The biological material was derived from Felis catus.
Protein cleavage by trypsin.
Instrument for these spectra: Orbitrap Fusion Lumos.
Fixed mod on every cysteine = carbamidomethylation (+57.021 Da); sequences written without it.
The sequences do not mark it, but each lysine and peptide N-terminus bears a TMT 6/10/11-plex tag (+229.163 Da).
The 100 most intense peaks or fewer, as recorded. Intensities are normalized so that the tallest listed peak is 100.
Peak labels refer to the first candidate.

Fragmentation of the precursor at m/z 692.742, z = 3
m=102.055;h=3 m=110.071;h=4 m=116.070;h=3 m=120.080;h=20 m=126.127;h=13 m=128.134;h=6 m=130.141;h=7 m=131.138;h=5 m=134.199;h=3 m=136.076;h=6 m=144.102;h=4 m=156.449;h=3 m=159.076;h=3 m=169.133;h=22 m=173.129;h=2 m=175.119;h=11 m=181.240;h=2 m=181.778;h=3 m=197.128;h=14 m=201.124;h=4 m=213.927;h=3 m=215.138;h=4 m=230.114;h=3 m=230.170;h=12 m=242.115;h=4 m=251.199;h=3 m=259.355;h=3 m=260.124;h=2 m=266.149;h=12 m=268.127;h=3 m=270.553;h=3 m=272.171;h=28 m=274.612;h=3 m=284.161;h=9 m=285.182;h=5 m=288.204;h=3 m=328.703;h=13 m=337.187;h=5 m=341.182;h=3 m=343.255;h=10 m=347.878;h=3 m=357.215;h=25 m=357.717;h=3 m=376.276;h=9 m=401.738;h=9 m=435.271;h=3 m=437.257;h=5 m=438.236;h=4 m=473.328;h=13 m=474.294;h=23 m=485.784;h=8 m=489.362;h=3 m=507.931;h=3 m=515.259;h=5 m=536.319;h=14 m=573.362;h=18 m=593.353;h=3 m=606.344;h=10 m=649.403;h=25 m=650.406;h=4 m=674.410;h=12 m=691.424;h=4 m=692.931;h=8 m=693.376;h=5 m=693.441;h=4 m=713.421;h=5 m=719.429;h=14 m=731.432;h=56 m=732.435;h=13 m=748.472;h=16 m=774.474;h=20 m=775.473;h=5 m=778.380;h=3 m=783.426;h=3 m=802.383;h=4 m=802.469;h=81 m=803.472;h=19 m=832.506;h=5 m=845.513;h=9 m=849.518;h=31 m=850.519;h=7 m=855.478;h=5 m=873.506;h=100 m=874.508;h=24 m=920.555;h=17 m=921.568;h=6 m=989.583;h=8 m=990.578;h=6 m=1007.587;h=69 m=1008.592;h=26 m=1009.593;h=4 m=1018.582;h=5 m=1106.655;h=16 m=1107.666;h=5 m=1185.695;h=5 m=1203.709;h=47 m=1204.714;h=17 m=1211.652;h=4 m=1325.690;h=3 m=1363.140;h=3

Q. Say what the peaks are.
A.
175.119 → y1 +R
288.204 → y2 +L
435.271 → y3 +F
536.319 → y4 +T
649.403 → y5 +L
748.472 → y6 +V
849.518 → y7 +T
920.555 → y8 +A
1007.587 → y9 +S
1106.655 → y10 +V
1203.709 → y11 +P
343.255 → b1 +L
474.294 → b2 +M
573.362 → b3 +V
674.410 → b4 +T
731.432 → b5 +G
802.469 → b6 +A
873.506 → b7 +A
989.583 → y9-H2O
1185.695 → y11-H2O
593.353 → y11-H2O 2+
713.421 → b5-H2O
774.474 → a6
845.513 → a7
159.076 → int TG
169.133 → int PV-CO
173.129 → int VT-CO
197.128 → int PV
201.124 → int VT
215.138 → int LT
230.114 → int TGA
242.115 → int SAT-H2O
260.124 → int SAT
266.149 → int PVS-H2O
284.161 → int PVS
120.080 → imm(F)
230.170 → tag ion
126.127 → reporter ion
128.134 → reporter ion
130.141 → reporter ion
131.138 → reporter ion
650.406 → y5 isotope
732.435 → b5 isotope
775.473 → a6 isotope
803.472 → b6 isotope
850.519 → y7 isotope
874.508 → b7 isotope
990.578 → y9-H2O isotope
1008.592 → y9 isotope
1009.593 → y9 2nd isotope
1107.666 → y10 isotope
1204.714 → y11 isotope

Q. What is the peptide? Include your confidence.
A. LMVTGAAPVSATVLTFLR
Reliability: 0.99
Lower-ranked matches: none

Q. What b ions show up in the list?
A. b1, b2, b3, b4, b5, b6 and b7.

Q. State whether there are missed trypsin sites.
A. None.